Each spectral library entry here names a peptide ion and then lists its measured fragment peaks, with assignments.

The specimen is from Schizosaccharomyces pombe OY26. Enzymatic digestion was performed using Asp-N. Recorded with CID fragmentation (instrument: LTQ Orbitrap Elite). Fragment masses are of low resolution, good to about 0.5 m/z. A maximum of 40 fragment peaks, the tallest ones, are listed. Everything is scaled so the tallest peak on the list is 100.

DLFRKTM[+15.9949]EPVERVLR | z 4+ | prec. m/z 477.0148
[201.08,19] [a2]
[272.14,8] [y4(2+)]
[345.09,4]
[346.22,4]
[350.09,5]
[387.41,4] [y3]
[389.04,8]
[416.18,6]
[420.19,12]
[421.00,5]
[423.07,6]
[427.89,6]
[432.42,42]
[434.79,59] [y7(2+)]
[435.52,14]
[439.76,5]
[443.93,6]
[448.45,65]
[449.28,5]
[449.94,4]
[452.21,7]
[489.40,5]
[490.57,12]
[499.45,15] [y8(2+)]
[505.38,6]
[510.79,10]
[532.35,9] [b4]
[533.11,9]
[538.57,77]
[540.81,19]
[541.54,6]
[553.13,5]
[554.39,19]
[560.09,100] [y13(3+)]
[573.51,12]
[576.69,4]
[591.46,7]
[592.70,4]
[655.49,6]
[660.35,11] [b5]
Est. probability: 99%

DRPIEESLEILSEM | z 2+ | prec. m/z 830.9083
[366.24,17] [y3]
[479.19,18] [y4]
[535.50,29]
[583.00,14]
[591.97,83] [b10(2+)]
[611.26,16] [b5]
[634.33,16]
[635.53,15]
[648.51,38] [b11(2+)]
[682.79,27]
[691.00,20]
[691.81,16]
[740.42,23] [b6]
[747.52,46]
[756.64,26]
[797.23,12]
[843.43,13]
[856.04,23]
[858.21,21]
[899.41,25]
[904.62,18]
[908.62,12]
[921.17,11]
[923.57,13]
[937.88,14]
[940.46,39] [b8]
[941.50,17] [b8 isotope]
[959.56,13]
[964.16,16]
[1025.43,12]
[1069.49,79] [b9]
[1070.48,31] [b9 isotope]
[1093.75,14]
[1182.60,100] [b10]
[1183.57,43] [b10 isotope]
[1267.60,12]
[1295.66,82] [b11]
[1296.65,43] [b11 isotope]
[1382.69,20] [b12]
[1383.77,14] [b12 isotope]
Est. probability: 99%